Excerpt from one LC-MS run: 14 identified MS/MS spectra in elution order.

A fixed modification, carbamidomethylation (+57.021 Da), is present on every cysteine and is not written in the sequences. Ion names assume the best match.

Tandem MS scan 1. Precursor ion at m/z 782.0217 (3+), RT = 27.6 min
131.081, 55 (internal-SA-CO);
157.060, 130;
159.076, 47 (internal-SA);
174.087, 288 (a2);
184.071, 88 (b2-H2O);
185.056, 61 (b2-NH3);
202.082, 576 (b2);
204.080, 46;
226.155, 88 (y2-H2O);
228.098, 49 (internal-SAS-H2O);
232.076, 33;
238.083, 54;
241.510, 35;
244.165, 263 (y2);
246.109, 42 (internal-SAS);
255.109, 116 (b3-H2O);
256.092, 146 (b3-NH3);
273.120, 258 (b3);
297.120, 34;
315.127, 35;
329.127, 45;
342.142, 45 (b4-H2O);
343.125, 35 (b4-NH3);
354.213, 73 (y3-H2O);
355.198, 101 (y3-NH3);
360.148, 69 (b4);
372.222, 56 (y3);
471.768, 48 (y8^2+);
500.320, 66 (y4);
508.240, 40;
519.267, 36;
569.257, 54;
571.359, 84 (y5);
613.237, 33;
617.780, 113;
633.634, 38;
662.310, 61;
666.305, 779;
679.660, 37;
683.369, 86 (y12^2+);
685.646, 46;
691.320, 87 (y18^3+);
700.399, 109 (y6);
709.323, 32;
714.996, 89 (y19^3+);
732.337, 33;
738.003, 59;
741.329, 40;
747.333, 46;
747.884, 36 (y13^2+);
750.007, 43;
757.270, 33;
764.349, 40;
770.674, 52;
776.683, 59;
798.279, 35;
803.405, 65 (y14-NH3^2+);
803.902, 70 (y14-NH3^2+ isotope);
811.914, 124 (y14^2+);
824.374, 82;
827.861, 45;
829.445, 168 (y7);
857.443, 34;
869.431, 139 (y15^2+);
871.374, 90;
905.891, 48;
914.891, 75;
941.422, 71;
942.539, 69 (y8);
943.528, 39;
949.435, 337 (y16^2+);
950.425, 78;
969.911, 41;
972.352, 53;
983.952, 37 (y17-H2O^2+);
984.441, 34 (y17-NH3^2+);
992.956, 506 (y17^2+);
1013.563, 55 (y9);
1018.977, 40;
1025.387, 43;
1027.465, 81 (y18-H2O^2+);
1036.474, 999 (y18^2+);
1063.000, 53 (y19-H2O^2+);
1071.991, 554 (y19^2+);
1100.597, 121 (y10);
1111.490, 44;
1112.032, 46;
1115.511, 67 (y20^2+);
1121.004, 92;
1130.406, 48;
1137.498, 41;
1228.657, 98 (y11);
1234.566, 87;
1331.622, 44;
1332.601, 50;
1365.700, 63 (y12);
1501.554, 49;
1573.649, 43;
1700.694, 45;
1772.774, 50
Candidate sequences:
#1 NSASSCDQEHQSALEEAKQPK | secure
Theoretical neutral mass: 2343.0397 Da

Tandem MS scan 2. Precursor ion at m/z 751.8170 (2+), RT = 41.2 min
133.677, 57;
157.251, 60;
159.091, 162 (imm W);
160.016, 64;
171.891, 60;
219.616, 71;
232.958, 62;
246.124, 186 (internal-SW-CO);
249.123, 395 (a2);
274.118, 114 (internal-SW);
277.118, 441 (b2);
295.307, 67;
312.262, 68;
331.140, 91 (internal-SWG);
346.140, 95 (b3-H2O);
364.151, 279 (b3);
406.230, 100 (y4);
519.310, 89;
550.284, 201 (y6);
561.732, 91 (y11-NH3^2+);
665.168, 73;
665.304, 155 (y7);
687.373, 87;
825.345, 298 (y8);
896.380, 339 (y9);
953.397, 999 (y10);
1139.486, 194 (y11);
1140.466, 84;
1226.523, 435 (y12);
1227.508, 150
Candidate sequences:
#1 FESWGACDGSTGTK | secure
Theoretical neutral mass: 1501.6144 Da

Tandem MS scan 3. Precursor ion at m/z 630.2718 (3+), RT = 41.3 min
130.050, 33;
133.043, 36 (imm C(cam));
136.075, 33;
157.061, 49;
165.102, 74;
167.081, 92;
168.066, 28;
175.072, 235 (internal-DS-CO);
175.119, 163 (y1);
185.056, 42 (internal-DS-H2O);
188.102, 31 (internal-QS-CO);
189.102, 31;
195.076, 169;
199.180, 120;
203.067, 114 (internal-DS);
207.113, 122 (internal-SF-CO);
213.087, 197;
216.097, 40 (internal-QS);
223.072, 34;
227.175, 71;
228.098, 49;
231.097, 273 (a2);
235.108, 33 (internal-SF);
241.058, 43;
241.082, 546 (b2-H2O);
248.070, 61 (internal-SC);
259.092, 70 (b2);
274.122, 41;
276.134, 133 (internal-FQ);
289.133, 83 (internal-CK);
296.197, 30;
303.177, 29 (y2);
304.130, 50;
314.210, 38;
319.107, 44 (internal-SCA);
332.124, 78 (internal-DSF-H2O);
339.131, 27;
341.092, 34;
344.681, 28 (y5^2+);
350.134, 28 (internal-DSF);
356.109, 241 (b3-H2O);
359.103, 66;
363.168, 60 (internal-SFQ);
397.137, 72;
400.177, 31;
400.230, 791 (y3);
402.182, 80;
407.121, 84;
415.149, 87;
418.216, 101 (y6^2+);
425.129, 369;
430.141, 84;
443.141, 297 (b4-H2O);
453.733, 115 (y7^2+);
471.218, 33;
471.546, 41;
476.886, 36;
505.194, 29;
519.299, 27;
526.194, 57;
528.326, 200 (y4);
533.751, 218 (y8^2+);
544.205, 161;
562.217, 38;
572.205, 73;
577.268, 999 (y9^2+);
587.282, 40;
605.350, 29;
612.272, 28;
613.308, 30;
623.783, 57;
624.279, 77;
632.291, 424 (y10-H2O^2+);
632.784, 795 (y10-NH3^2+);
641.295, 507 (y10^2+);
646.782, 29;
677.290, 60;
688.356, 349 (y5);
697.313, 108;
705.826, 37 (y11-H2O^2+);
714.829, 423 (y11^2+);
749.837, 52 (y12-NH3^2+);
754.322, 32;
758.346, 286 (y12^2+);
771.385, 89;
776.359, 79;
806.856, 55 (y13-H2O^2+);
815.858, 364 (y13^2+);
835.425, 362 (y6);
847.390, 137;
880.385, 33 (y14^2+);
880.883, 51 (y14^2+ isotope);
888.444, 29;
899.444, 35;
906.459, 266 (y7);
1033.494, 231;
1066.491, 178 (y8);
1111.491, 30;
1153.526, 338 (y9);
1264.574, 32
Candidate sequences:
#1 EEDSFQSCAFCKPQR | secure
Theoretical neutral mass: 1887.7880 Da

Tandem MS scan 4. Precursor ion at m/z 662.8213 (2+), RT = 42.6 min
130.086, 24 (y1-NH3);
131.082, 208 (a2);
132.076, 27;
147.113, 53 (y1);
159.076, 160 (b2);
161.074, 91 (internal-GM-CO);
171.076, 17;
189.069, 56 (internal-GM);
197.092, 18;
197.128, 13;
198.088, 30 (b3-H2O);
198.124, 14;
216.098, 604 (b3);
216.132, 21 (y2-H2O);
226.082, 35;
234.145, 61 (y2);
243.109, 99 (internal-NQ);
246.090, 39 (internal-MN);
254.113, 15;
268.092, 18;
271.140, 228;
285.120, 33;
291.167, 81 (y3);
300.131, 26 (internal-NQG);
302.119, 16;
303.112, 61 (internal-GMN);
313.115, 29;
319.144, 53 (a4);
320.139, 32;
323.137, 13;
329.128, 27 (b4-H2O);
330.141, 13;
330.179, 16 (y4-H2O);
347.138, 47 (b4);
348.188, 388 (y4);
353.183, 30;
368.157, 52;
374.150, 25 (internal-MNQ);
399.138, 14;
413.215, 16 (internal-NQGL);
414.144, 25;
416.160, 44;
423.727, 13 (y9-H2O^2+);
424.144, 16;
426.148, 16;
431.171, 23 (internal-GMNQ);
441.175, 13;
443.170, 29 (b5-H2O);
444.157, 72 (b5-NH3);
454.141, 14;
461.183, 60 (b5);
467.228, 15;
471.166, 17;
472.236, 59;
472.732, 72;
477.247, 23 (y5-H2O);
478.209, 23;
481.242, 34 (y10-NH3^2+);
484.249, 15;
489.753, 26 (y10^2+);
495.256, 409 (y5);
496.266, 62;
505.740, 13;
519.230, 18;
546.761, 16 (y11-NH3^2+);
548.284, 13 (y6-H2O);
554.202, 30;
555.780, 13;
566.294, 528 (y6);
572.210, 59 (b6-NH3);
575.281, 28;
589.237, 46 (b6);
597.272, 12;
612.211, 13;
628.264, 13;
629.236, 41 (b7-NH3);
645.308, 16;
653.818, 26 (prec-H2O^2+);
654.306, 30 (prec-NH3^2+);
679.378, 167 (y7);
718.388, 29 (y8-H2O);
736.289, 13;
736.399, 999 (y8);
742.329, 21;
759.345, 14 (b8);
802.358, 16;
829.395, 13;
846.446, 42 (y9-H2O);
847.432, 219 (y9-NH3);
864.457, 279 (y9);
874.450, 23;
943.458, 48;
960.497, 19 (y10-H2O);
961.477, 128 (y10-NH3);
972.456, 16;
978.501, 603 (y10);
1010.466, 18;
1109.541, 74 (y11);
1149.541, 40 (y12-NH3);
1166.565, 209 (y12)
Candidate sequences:
#1 SAGMNQGLAFGGSK | secure
Theoretical neutral mass: 1323.6241 Da

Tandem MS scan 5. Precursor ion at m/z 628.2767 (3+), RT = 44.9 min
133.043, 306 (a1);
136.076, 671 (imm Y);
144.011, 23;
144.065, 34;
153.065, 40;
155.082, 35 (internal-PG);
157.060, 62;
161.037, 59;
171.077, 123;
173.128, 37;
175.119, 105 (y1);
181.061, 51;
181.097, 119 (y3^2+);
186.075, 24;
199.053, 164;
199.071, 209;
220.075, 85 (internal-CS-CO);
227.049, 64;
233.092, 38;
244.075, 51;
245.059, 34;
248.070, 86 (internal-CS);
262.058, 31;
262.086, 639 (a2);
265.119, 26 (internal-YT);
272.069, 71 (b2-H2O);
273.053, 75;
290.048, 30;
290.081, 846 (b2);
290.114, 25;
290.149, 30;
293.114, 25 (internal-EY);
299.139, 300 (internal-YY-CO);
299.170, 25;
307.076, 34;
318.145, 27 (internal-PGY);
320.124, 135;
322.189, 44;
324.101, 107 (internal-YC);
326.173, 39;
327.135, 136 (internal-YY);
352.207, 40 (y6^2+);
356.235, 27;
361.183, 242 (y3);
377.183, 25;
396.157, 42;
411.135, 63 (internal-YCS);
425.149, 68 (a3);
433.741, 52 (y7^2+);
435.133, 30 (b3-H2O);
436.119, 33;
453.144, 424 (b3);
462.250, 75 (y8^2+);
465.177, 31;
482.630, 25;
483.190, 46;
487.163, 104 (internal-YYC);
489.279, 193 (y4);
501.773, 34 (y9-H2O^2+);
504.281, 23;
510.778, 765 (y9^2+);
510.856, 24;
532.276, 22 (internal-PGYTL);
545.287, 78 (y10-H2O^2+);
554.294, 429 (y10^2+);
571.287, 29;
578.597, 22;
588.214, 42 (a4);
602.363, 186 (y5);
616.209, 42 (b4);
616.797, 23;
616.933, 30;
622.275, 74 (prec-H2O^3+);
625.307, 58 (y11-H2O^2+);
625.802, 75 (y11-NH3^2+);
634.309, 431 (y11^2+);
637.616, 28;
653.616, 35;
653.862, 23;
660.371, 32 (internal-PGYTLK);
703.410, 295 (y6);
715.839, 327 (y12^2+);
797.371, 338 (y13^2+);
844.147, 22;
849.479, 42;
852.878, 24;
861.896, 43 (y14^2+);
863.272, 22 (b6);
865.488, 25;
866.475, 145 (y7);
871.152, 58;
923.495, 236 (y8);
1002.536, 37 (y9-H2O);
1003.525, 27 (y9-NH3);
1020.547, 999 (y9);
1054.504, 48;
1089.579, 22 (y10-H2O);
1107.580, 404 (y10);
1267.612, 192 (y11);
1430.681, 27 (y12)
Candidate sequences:
#1 CEYYCSPGYTLKGER | secure
Theoretical neutral mass: 1881.8026 Da

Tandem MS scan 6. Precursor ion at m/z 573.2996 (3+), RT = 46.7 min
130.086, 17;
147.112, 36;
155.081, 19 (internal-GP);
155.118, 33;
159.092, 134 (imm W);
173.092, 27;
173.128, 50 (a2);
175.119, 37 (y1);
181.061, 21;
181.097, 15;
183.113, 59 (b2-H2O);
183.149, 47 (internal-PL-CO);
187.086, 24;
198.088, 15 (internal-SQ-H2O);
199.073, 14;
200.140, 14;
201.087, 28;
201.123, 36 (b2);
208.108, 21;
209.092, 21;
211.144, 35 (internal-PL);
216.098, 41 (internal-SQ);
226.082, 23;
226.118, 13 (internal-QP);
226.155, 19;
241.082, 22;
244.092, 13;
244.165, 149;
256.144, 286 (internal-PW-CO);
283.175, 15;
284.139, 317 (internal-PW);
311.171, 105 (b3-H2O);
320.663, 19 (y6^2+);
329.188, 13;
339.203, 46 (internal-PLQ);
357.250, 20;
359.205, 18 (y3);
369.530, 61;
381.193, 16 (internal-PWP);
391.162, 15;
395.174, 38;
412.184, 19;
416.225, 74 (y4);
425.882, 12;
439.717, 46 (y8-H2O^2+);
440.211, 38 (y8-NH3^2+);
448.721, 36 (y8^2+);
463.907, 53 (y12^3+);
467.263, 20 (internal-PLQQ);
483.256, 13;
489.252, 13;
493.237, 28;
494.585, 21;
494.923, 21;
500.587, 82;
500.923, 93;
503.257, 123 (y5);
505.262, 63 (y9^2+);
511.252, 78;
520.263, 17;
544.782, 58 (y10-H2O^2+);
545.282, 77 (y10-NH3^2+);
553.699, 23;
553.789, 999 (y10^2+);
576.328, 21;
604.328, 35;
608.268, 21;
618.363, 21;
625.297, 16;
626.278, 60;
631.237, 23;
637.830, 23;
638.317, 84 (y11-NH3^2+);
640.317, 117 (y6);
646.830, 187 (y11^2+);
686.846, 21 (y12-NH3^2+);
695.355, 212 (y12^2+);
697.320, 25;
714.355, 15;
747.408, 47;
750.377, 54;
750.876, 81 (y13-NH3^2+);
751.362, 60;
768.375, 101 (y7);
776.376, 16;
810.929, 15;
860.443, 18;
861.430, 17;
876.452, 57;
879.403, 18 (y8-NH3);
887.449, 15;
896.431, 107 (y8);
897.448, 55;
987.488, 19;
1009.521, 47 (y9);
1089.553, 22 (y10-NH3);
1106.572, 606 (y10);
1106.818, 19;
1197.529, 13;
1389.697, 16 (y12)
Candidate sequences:
#1 LSQPWPLQQHSGPSR | secure
Theoretical neutral mass: 1716.8696 Da

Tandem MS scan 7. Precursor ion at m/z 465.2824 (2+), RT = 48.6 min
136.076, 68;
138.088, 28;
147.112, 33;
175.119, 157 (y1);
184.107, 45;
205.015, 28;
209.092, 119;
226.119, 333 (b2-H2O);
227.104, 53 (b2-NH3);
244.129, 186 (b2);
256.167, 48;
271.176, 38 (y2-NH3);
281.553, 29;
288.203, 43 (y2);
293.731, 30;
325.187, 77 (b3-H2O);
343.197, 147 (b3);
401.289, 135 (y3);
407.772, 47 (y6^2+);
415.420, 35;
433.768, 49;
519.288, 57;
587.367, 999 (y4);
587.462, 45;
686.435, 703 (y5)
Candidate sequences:
#1 DKVWLLR | secure
Theoretical neutral mass: 928.5494 Da

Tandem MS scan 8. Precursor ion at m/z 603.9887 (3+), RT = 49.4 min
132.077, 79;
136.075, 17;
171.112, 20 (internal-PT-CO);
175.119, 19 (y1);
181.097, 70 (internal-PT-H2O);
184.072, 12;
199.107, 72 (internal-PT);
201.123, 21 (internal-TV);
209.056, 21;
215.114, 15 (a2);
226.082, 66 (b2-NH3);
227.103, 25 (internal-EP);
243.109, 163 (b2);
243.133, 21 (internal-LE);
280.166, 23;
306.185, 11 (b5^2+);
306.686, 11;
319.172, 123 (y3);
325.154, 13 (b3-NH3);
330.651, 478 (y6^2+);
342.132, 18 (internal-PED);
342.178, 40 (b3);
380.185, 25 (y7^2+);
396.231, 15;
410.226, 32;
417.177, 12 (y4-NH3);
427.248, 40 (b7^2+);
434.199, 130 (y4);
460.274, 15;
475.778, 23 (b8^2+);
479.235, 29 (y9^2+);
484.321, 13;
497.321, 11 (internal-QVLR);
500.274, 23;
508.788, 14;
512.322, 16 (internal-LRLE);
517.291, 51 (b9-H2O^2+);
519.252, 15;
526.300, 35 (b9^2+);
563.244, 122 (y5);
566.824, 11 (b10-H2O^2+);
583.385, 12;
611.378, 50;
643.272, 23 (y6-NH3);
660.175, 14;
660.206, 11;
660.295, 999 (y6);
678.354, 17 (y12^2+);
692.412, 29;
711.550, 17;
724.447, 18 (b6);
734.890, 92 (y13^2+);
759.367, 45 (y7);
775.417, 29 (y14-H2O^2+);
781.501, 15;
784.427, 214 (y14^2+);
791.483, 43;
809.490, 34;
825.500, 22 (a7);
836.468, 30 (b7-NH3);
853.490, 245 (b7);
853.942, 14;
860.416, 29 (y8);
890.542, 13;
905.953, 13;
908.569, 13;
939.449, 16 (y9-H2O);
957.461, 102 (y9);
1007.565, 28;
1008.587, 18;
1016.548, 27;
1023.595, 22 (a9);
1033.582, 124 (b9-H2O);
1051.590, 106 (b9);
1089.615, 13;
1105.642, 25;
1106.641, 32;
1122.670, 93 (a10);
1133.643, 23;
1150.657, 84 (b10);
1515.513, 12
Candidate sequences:
#1 NQVLRLEPTVPEDSGR | secure
Theoretical neutral mass: 1808.9381 Da

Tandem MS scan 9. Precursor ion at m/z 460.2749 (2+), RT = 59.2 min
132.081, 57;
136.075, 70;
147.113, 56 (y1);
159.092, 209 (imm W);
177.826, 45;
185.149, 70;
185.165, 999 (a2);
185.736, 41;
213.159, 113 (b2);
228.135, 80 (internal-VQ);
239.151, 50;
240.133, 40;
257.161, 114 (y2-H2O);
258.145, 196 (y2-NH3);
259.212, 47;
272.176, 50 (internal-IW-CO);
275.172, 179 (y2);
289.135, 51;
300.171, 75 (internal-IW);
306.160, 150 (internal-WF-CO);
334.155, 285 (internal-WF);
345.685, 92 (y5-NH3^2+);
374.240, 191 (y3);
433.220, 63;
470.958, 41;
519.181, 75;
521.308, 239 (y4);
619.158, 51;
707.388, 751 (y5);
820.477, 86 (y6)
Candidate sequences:
#1 VIWFVQK | secure
Theoretical neutral mass: 918.5327 Da

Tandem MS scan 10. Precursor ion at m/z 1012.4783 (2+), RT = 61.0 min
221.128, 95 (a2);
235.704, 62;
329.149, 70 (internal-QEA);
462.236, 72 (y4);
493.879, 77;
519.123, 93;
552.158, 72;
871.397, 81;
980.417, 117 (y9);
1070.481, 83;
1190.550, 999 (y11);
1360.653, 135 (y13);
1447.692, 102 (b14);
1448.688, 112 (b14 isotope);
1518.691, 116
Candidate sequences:
#1 TFQEASGLPISGQMDDATR | probable
Theoretical neutral mass: 2022.9317 Da

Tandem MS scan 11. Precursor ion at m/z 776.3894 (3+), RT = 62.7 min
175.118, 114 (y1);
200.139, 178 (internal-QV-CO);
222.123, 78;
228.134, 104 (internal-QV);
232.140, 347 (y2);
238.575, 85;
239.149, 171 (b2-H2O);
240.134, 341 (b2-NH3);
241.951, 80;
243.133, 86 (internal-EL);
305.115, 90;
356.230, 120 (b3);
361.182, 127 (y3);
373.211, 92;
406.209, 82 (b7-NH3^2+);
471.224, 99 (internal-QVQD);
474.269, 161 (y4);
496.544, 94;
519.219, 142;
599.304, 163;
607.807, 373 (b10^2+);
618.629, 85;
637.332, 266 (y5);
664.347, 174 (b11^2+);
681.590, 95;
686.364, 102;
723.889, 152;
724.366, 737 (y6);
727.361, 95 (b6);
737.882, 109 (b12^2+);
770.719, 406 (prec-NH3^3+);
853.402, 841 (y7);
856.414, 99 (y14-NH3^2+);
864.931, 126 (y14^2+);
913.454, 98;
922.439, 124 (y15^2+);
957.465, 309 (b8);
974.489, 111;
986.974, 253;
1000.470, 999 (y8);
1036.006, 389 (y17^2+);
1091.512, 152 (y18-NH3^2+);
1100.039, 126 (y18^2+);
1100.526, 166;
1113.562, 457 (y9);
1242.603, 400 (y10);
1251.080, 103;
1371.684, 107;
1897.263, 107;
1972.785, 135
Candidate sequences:
#1 KQVQDQTEKELFESYIEGR | secure
Theoretical neutral mass: 2326.1441 Da

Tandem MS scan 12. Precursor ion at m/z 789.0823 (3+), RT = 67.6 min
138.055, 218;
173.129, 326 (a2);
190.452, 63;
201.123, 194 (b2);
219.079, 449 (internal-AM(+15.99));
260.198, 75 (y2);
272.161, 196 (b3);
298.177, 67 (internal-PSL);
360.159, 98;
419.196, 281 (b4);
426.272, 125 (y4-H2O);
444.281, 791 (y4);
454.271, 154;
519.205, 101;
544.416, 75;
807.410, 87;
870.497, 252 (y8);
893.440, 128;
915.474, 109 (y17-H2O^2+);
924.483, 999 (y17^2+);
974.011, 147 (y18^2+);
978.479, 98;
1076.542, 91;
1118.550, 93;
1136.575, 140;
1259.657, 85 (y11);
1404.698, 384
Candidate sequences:
#1 SIAM(+15.99)VPSGSFLCTKPTIDPSLK | probable
Theoretical neutral mass: 2364.2069 Da
Probably co-isolated: AVEHLDDLPGALSELSDLHAHK, 3+, precursor 789.74. Ions: 807.410 y7 | 893.440 b8 | 1118.550 b11 | 1136.575 y10

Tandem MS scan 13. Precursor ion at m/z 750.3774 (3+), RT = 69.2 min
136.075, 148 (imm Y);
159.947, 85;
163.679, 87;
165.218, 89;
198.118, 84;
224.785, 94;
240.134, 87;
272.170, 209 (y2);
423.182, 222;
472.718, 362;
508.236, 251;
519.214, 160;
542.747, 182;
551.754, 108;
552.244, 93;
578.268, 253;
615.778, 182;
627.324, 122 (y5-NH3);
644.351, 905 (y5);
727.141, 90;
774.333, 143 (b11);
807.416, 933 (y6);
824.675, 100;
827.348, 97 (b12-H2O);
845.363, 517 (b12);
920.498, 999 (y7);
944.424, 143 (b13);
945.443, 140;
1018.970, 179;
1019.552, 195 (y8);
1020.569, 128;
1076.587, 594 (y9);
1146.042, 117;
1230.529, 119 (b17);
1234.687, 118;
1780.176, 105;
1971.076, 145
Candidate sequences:
#1 GAGGGM(+15.99)GAGAAAVASAGVIYPFQPR | probable
Theoretical neutral mass: 2248.1059 Da

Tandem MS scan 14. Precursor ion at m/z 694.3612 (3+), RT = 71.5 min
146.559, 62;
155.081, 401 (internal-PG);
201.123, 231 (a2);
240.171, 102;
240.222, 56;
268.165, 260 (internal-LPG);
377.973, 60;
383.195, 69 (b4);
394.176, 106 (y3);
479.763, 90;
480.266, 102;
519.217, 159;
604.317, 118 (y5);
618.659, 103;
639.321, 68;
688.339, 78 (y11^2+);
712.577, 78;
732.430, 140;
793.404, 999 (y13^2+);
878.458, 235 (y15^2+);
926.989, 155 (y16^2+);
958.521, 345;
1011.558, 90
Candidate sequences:
#1 DLPGLPLVRPCQMPICSK | probable
Theoretical neutral mass: 2080.0632 Da

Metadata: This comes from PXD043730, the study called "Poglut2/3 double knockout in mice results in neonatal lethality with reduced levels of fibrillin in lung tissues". Sample source (organism): Mus musculus. Peptides were generated by digestion with trypsin. Peptides were fragmented with HCD and the spectra were recorded on Q Exactive.